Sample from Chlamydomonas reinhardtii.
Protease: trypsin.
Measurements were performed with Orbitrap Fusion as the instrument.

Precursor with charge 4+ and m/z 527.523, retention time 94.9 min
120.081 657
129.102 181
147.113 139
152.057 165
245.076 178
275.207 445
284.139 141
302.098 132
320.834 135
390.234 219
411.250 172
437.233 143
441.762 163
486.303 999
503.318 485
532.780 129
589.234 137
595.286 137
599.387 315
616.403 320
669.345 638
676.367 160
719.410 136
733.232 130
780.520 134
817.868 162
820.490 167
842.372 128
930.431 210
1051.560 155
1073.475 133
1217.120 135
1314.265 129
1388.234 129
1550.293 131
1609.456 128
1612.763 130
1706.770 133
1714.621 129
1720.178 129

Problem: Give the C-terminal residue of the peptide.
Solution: Lysine, K.

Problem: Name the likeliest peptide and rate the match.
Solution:
1. TGGTLHESFLDEGFILDKK (confidence 0.99)

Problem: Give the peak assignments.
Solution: 147.113: y1, 275.207: y2, 390.234: y3, 503.318: y4, 616.403: y5, 820.490: y7, 532.780: y9^2, 669.345: y18^3, 930.431: b9, 129.102: y1-18, 245.076: int(DE), 302.098: int(DEG), 120.081: Imm-F

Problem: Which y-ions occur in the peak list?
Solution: y1, y2, y3, y4, y5, y7, y9 and y18.